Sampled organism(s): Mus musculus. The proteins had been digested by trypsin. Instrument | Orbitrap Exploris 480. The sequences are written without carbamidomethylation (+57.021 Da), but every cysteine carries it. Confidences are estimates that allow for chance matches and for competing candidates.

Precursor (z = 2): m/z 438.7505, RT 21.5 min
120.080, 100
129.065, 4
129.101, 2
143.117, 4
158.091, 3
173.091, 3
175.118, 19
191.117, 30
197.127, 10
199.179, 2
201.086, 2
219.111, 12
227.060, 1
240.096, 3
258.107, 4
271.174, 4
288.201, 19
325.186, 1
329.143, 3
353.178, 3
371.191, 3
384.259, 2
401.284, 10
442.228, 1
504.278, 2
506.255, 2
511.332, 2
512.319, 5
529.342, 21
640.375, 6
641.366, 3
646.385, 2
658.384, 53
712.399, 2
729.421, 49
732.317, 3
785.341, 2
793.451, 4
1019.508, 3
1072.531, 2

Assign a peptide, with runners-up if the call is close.
FAEQLIR (99%)

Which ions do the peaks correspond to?
F immonium 120.08, y5 658.38, y6 729.42, a2 191.12, y4 529.34, y2 288.20, y1 175.12, b2 219.11, y3 401.28, y5-H2O 640.38, y4-NH3 512.32, y2-NH3 271.17, internal-EQ 258.11, internal-AEQ 329.14, internal-EQ-H2O 240.10, y1-NH3 158.09, internal-EQL-H2O 353.18, internal-AE-CO 173.09, internal-EQL 371.19, internal-AE 201.09, y4-H2O 511.33, y6-NH3 712.40, y3-NH3 384.26, internal-AEQL 442.23

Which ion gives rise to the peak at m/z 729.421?
Identity of m/z 729.421: y6 - the last 6 residues (AEQLIR), charge 1+.